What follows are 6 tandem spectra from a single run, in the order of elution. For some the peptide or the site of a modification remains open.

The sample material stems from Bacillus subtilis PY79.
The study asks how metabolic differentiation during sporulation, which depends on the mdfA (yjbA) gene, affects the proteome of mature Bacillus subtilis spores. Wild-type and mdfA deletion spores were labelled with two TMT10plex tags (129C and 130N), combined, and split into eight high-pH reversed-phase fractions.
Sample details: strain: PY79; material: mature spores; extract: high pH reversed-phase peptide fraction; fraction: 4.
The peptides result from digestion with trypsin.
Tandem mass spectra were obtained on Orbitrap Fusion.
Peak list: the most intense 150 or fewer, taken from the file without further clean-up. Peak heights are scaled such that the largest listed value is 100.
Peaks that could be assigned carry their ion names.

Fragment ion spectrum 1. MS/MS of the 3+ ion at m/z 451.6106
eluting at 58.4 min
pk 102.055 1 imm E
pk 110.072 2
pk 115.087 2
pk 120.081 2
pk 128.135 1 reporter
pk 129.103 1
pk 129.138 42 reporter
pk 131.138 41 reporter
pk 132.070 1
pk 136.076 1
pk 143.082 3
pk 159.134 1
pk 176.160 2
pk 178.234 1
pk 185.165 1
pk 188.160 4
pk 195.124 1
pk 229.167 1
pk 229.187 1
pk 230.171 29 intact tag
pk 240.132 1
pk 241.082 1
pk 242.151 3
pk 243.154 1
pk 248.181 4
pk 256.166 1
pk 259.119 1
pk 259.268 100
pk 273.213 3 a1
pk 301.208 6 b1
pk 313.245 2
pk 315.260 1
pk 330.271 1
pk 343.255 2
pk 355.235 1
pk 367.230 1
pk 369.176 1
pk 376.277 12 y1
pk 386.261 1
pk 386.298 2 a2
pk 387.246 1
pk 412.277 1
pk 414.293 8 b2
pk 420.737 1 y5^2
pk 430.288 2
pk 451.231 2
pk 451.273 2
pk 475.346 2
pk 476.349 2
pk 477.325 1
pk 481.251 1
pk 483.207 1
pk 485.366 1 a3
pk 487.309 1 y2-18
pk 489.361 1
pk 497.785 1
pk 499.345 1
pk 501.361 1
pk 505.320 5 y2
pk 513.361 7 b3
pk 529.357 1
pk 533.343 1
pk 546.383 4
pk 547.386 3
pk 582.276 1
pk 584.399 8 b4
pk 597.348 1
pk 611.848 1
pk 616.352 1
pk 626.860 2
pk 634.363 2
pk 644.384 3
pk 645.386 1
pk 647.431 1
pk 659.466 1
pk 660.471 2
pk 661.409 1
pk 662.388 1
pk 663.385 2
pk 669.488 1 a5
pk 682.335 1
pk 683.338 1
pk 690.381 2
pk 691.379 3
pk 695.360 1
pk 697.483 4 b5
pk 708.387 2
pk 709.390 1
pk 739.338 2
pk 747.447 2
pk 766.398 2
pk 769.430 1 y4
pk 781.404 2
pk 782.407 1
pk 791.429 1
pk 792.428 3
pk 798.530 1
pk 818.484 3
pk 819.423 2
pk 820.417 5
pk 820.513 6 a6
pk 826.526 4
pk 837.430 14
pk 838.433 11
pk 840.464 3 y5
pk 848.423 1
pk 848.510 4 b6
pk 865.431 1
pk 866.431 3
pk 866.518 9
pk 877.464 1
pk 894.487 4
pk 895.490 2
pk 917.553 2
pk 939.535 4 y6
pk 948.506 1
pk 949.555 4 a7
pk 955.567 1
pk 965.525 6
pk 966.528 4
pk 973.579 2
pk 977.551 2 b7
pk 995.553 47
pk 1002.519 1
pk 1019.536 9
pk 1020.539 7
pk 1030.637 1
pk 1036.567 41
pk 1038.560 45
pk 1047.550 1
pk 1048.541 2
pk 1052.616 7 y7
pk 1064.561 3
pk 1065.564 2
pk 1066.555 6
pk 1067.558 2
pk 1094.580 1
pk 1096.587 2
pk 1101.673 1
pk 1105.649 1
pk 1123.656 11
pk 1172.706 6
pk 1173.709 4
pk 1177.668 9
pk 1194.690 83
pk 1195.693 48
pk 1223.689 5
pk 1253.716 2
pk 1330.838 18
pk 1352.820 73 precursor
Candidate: (+229.16)-ALVALEEK(+229.16) plus a sodium ion in place of a proton (+21.982 Da), site not determined [0.40]

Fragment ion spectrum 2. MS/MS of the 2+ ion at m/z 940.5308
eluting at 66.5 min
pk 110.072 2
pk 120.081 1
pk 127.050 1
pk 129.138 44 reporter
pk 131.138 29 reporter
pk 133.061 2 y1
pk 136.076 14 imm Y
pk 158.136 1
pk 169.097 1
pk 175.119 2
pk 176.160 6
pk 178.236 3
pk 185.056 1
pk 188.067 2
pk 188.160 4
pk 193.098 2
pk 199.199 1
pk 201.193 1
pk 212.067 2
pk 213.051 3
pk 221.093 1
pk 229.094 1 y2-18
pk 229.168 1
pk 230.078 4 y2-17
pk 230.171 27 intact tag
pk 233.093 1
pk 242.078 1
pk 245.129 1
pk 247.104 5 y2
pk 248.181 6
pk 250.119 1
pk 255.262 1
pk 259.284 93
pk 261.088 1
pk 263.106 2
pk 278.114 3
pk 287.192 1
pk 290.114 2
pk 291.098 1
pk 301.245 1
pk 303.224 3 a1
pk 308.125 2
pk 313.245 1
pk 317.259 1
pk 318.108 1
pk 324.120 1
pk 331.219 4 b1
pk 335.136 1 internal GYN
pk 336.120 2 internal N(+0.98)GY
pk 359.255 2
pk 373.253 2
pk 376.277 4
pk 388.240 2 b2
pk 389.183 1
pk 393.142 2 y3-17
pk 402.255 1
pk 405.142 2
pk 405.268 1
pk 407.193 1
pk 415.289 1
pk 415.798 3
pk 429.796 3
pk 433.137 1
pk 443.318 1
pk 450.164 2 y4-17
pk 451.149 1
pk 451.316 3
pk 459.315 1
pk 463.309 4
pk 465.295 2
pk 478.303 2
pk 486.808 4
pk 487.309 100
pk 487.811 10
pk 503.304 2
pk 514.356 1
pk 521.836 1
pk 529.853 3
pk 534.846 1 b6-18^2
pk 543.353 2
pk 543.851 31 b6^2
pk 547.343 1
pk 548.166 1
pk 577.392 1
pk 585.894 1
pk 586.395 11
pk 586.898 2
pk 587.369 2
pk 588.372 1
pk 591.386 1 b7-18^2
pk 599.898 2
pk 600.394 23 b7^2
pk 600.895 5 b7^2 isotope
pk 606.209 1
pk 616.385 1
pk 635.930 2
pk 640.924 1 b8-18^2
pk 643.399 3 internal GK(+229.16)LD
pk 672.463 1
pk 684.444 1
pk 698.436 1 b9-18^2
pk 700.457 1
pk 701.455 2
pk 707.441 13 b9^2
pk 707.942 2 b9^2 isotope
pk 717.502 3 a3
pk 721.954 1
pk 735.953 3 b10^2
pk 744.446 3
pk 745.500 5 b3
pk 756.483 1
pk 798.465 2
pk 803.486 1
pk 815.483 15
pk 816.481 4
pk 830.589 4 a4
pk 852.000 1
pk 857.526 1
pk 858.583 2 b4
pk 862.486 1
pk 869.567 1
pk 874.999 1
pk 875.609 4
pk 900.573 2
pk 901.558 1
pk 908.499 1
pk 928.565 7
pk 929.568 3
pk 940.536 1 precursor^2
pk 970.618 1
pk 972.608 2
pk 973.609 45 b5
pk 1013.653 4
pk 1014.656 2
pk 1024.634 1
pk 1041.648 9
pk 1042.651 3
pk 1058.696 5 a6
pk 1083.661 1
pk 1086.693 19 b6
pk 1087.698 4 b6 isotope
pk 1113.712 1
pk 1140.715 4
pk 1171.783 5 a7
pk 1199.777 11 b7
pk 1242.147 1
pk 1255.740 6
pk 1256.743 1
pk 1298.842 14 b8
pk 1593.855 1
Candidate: (+229.16)-TGK(+229.16)LDLIVN(+0.98)GYNN [0.90]

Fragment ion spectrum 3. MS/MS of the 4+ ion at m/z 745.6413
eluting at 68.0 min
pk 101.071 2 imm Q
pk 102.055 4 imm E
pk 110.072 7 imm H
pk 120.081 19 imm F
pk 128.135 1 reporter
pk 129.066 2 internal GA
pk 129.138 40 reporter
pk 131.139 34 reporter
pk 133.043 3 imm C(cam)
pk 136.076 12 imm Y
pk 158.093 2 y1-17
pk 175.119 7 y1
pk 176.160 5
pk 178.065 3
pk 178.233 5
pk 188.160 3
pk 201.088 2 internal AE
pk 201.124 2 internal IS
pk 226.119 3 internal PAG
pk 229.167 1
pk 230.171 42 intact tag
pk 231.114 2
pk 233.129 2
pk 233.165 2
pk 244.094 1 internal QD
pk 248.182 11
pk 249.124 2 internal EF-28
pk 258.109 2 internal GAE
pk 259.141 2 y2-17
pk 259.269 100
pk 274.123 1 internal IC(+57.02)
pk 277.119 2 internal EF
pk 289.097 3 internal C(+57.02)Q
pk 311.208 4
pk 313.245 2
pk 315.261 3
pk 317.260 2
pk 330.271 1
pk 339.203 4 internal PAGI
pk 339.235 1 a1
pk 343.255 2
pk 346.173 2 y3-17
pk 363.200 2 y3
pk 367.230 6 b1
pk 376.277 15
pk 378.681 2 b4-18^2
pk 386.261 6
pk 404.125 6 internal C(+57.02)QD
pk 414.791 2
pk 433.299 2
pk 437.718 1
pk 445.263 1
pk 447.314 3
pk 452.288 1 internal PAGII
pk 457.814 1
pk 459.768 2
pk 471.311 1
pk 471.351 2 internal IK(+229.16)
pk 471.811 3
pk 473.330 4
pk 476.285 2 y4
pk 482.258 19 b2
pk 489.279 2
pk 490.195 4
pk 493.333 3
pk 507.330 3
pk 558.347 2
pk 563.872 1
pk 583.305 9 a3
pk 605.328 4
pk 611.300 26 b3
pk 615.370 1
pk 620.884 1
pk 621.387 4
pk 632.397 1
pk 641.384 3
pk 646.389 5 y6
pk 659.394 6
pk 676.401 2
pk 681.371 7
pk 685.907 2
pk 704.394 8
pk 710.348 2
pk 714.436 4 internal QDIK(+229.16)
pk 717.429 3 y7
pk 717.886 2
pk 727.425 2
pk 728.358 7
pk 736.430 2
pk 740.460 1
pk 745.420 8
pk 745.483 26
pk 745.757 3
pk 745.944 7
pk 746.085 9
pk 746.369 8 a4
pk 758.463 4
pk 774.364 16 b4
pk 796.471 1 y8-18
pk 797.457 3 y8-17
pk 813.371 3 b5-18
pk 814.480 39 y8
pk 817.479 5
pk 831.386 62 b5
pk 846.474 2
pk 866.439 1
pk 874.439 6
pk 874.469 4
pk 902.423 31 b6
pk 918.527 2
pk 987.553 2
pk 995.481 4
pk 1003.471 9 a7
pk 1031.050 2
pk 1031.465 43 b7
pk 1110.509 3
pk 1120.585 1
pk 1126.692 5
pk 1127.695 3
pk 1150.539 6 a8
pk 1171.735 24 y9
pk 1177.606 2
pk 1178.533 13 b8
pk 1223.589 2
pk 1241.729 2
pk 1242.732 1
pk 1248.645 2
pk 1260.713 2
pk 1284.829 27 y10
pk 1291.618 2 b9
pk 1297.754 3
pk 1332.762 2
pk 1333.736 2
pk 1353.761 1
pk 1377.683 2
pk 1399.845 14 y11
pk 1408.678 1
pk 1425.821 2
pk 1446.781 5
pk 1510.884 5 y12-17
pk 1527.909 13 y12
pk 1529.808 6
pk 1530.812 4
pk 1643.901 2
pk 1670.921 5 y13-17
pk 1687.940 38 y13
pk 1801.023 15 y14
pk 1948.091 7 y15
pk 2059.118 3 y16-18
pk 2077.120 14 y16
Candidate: (+229.16)-HDEYGAEFIC(+57.02)QDIK(+229.16)PAGIISTR picked at isotope +1 [0.99]

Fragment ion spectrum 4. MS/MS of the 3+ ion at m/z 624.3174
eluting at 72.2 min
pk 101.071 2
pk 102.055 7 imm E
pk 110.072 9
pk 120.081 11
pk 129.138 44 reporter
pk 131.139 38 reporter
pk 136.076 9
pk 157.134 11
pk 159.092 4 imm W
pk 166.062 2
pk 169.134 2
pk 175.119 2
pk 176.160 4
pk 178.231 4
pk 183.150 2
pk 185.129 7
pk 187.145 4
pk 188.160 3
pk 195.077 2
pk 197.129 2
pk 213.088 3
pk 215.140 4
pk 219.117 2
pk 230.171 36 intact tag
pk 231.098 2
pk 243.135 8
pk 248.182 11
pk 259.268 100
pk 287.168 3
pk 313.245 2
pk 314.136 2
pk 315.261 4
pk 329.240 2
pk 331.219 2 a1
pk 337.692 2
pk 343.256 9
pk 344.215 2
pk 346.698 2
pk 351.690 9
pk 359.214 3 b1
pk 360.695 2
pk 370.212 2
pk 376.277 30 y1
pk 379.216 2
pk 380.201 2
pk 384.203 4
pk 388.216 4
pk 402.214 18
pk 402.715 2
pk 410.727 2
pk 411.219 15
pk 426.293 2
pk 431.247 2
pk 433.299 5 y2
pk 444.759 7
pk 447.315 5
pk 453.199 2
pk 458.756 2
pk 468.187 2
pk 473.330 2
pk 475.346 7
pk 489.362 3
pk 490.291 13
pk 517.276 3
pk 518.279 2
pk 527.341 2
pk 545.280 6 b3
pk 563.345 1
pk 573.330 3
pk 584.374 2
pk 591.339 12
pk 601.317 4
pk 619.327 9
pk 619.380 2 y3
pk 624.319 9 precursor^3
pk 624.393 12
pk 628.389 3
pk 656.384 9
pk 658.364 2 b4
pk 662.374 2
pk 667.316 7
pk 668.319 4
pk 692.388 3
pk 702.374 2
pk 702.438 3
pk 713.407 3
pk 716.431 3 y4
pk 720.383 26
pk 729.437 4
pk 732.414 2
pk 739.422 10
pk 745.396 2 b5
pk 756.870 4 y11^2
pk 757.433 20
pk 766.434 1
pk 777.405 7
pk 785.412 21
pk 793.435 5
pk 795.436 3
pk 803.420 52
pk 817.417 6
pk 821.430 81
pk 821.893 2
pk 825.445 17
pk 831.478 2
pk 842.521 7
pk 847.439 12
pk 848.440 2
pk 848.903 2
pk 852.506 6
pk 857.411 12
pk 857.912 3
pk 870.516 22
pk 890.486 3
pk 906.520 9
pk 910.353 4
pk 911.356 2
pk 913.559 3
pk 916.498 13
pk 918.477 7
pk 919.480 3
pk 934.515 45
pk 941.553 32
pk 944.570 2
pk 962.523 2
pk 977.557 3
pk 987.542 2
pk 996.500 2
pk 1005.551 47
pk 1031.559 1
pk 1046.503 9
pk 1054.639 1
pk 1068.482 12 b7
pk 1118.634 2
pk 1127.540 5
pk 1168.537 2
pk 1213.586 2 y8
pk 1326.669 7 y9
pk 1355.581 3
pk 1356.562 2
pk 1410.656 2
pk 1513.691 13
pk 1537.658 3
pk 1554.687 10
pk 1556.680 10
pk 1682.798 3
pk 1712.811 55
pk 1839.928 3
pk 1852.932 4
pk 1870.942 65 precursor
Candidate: (+229.16)-EGEISWDSPWGK(+229.16) and a sodium ion in place of a proton (+21.982 Da), position not fixed by the fragments [0.40]

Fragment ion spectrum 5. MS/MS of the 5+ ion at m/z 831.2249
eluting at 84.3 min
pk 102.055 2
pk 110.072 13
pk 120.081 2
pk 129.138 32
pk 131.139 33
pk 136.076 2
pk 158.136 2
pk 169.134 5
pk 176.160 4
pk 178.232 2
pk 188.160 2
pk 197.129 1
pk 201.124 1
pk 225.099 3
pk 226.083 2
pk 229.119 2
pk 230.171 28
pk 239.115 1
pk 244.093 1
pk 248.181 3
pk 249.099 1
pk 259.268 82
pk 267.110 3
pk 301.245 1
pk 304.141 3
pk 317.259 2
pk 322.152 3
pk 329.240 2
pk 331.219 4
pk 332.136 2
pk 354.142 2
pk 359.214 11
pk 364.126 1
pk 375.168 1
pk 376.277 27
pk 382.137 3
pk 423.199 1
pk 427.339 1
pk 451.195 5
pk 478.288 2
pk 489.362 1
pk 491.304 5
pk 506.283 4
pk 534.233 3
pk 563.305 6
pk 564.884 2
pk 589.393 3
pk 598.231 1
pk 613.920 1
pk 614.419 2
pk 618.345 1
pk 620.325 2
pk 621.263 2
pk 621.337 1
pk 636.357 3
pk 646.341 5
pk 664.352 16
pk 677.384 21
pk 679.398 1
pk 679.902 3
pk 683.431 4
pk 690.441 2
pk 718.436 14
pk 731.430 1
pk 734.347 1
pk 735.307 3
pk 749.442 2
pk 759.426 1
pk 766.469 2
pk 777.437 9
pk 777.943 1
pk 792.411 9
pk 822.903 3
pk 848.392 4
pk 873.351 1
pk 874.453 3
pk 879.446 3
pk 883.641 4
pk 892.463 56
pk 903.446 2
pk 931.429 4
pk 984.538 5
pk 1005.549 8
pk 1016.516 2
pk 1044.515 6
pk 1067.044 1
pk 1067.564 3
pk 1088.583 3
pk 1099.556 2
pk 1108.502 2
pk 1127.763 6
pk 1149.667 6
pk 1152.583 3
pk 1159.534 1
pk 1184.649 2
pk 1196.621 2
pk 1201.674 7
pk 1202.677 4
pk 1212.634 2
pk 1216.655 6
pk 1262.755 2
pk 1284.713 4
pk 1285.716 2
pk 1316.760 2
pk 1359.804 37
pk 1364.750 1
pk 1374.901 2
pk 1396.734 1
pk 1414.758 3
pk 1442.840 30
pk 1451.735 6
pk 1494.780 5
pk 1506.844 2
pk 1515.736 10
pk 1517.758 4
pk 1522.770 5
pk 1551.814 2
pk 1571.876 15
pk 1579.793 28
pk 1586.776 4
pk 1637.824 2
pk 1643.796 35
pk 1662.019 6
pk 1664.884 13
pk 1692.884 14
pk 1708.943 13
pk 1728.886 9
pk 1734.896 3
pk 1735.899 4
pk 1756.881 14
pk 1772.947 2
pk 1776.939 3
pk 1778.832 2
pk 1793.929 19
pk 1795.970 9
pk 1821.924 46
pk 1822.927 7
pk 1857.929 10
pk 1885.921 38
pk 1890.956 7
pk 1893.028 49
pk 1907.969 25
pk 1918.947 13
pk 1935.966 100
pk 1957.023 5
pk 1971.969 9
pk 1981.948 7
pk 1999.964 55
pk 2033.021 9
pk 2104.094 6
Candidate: no reliable match

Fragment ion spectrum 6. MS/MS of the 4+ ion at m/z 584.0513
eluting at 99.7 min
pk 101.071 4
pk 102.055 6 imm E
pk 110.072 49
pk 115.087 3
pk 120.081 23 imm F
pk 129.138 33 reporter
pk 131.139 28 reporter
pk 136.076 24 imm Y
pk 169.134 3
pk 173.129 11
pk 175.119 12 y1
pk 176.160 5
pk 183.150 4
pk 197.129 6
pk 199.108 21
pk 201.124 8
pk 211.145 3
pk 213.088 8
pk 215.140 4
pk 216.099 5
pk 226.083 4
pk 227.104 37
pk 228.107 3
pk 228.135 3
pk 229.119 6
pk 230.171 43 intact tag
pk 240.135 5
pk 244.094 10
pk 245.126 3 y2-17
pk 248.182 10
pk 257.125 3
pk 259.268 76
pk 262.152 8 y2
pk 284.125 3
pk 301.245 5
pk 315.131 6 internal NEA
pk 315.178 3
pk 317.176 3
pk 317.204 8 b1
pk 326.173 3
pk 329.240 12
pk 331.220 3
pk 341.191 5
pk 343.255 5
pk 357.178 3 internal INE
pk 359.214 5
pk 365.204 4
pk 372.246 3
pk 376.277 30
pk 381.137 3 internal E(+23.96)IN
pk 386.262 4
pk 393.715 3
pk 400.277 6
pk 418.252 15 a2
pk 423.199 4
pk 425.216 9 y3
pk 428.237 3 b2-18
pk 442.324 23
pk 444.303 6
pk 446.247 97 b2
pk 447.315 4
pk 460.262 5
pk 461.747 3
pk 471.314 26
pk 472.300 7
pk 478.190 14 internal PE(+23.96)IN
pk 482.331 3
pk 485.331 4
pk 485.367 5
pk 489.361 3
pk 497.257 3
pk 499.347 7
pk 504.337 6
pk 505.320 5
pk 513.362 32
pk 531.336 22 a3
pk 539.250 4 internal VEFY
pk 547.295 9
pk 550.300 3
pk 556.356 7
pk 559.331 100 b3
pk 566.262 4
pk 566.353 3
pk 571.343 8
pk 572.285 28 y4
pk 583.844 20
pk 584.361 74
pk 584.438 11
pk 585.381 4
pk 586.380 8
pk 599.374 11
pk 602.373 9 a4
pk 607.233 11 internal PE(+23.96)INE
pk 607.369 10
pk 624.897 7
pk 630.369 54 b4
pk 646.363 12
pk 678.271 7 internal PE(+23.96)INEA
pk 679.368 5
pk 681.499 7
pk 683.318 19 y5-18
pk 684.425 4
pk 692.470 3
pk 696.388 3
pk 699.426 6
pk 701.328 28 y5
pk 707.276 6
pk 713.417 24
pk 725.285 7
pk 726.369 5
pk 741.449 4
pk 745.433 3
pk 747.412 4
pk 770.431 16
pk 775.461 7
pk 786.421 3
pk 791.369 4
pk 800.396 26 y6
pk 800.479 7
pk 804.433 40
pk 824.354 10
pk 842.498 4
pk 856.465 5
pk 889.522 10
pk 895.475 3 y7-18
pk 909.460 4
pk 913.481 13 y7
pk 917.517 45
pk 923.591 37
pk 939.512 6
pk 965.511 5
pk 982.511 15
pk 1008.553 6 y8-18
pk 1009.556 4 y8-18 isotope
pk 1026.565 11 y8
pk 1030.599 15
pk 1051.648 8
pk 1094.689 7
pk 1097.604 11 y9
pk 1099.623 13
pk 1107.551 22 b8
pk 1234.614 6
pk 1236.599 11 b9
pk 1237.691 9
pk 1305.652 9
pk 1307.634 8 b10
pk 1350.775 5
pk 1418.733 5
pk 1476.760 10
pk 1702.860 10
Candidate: (+229.16)-SELAPEINEALIVEFYSR + an aluminium ion in place of three protons (+23.958 Da) (site open) [0.90]